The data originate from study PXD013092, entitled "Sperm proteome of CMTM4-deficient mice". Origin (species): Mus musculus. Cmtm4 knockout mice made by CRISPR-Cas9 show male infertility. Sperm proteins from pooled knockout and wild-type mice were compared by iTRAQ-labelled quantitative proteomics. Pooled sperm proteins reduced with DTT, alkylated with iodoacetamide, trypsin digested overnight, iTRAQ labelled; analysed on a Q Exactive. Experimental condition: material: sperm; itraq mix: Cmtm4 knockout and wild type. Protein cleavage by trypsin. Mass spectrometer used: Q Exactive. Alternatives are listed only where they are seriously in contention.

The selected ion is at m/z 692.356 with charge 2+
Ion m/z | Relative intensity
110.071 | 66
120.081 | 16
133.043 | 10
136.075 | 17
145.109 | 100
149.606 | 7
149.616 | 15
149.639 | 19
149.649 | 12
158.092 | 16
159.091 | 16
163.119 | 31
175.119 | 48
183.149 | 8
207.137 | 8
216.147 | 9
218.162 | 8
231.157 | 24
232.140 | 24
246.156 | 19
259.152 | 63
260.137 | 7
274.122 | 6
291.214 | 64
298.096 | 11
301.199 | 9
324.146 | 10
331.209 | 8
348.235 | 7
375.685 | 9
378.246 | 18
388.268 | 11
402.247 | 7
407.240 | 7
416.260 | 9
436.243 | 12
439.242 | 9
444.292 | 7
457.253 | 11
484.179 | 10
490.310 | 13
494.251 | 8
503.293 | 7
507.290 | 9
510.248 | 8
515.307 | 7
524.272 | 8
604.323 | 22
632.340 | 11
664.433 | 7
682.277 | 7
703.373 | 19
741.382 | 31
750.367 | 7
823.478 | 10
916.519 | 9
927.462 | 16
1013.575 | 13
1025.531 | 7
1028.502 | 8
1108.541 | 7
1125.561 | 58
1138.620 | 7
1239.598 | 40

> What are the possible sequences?
* [+144.1021]-NPTWHC[+57.0215]IVGR | 99%

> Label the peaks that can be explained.
145.11  tag ion
110.07  immonium H
259.15  b1
1125.56  y9
175.12  y1
741.38  y6
232.14  y2
231.16  a1
604.32  y5
927.46  y7
159.09  immonium W
158.09  y1-NH3
457.25  b3
133.04  immonium C(cam)
484.18  internal WHC[+57.0215]
439.24  b3-H2O
331.21  y3
510.25  internal HC[+57.0215]IV
1028.50  y8
444.29  y4
682.28  internal PTWHC[+57.0215]
1108.54  y9-NH3